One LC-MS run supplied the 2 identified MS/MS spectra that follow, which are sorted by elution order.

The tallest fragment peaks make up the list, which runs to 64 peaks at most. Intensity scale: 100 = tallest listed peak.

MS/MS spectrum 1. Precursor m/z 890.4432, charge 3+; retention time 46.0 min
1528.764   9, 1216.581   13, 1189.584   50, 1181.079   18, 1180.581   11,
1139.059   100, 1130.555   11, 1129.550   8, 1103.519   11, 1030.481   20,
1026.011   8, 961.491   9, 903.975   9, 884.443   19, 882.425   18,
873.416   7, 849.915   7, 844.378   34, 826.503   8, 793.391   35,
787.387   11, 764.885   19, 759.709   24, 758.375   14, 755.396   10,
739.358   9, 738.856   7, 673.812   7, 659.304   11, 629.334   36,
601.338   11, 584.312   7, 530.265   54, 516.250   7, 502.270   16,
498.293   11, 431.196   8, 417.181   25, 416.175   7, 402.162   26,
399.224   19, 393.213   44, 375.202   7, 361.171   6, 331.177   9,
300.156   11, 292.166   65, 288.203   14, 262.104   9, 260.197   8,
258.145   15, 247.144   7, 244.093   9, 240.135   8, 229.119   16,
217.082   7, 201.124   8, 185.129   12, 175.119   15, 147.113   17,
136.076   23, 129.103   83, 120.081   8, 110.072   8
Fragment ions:
147.11  y1 +K
260.20  y2 +L
903.98  y16^2
961.49  y17^2 +D
1026.01  y18^2 +E
1139.06  y20^2 +PE
759.71  y20^3
1189.58  y21^2 +T
793.39  y21^3
292.17  b2 +YK
393.21  b3 +T
129.10  y1-H2O
1130.56  y20-NH3^2
1180.58  y21-H2O^2
1181.08  y21-NH3^2
375.20  b3-H2O
1528.76  b13-H2O
764.89  b13-H2O^2
884.44  parent-H2O^3
136.08  Y immonium
Possible identities:
#1 YKTPEEDVKEVEVDRSETSTSLK 0.90
Mass error: -0.1 ppm
Bonds covered: 7 of 22
Species: Homo sapiens

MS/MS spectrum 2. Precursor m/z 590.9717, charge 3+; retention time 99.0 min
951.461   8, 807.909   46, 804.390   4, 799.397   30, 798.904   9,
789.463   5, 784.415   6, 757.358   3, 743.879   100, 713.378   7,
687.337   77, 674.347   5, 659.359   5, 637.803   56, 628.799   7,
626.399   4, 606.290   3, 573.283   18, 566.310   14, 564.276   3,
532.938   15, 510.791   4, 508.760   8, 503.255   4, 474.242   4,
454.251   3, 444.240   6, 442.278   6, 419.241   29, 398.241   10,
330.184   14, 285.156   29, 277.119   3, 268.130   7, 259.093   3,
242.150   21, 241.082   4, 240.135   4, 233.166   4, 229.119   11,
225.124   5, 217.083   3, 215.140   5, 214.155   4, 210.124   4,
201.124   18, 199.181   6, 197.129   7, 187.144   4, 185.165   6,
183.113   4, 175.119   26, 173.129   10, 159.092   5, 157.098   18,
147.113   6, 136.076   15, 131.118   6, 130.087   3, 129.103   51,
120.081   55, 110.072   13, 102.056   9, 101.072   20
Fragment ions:
175.12  y1 +R
503.26  y4 +AQE
659.36  y5 +R
330.18  y5^2
444.24  y7^2 +LD
508.76  y8^2 +E
573.28  y9^2 +E
637.80  y10^2 +E
687.34  y11^2 +V
743.88  y12^2 +L
807.91  y13^2 +Q
157.10  b1 +(carb)-I
285.16  b2 +Q
398.24  b3 +L
798.90  b13^2
757.36  y6-NH3
564.28  y9-H2O^2
628.80  y10-H2O^2
799.40  y13-NH3^2
268.13  b2-NH3
129.10  a1
201.12  VE-CO internal
214.16  QL-CO internal
229.12  VE internal
241.08  EE-H2O internal
242.15  QL internal
259.09  EE internal
101.07  Q immonium
102.06  E immonium
Possible identities:
#1 (carb)-IQLVEEELDRAQER 0.99
Mass error: +1.4 ppm
Bonds covered: 10 of 13

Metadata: The sample was sourced from Homo sapiens. Sample conditions: material: bladder tissue; method: LC-MS/MS, Q Exactive HF. Proteolysis: trypsin. MS2 fragmentation method: HCD.